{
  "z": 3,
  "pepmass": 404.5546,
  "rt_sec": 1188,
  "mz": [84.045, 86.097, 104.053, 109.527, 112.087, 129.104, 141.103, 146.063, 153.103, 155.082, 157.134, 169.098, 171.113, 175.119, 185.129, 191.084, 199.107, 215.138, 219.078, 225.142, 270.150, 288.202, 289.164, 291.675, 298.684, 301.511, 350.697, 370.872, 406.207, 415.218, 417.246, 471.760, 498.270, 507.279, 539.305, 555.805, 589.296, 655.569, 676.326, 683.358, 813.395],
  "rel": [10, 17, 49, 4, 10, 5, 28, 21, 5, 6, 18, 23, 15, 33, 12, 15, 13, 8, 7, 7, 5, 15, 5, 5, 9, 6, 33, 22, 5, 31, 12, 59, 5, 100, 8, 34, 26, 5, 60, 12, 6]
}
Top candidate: TPALEGSPQRR
Estimated confidence: confident
Chemical formula: C50H86N18O17 | Mass error: +0.1 ppm | Cleavages seen: 6 of 10 | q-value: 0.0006 | Protein: Small ribosomal subunit protein uS12 (rpsL, A0ABY6ICX0) | Species: Streptomyces peucetius | Observed mass: 1210.642 Da | Order not shown by the fragments: G6-R10
Peaks accounted for: 84.045 [imm(E-H2O)] | 86.097 [imm(L/I)] | 112.087 [imm(R-NH3)] | 141.103 [int PA-CO] | 157.134 [int AL-CO] | 169.098 [int PA] | 171.113 [a2] | 175.119 [y1] | 185.129 [int AL] | 199.107 [b2] | 350.697 [y6^2] | 370.872 [y10^3] | 415.218 [y7^2] | 471.760 [y8^2] | 498.270 [y9-H2O^2] | 507.279 [y9^2] | 539.305 [y4-NH3] | 555.805 [y10^2] | 683.358 [y6-NH3]

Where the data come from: The sample was prepared from Streptomyces peucetius subsp. caesius. Protease: trypsin. The mass spectrometer used was Q Exactive HF, with HCD as the fragmentation method.